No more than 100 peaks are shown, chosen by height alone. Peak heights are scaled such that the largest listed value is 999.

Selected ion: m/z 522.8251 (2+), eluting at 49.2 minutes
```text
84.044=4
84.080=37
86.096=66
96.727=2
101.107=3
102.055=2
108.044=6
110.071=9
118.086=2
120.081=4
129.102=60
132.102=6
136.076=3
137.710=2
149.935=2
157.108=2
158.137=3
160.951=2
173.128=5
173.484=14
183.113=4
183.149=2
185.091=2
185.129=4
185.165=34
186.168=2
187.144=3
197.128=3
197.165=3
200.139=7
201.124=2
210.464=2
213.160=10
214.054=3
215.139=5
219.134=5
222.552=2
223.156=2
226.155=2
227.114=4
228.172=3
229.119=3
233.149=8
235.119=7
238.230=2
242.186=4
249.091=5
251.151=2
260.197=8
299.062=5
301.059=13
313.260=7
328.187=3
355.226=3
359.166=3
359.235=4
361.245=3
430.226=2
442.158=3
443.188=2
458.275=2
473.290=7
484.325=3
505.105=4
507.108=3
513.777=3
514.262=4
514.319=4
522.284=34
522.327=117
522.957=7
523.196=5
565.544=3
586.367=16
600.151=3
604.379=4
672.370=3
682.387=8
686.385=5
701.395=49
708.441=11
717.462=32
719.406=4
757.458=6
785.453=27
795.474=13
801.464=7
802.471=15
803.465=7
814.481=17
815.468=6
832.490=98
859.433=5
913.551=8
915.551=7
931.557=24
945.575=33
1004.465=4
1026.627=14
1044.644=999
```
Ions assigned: y1 +L 132.10 | y2 +K 260.20 | y6 717.46 | y6++ 359.24 | y7 +D 832.49 | y8 +L 945.58 | y8++ 473.29 | b2 +VL 213.16 | b3 +D 328.19 | b6 +SRT 672.37 | b7 +L 785.45 | b8 +K 913.55 | y2-H2O 242.19 | y7-H2O 814.48 | y7-NH3 815.47 | a2 185.17 | a7 757.46 | prec-NH3++ 514.32 | prec 1044.64 | K-NH3 immonium 84.08 | L/I immonium 86.10 | K immonium 101.11 | a2 iso1 186.17
Sequence: VLDSRTLKL 99%
Modified residues: none
Formula: C46H85N13O14
Monoisotopic mass: 1043.6339 Da
Error: +1.7 ppm
Matched intensity: 69%
Cleavages seen: 6 of 8
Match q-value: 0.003
From protein: Nesprin-1 (SYNE1, Q8NF91)
Location: 3315-3323
Taxon: Homo sapiens
Residues the ladder does not order: S4-T6

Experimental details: Derived from Homo sapiens. Experimental condition: run type: fraction series; strain: SK-N-MC expressing HLA-A*02:01; material: cells; health: Ewing sarcoma; treatment: untreated; extract: HLA class I peptides (bb7.2 immunoprecipitation); fraction: 10. The analysis was done without digesting the sample with a protease. The mass spectrometer used for acquisition was Orbitrap Fusion.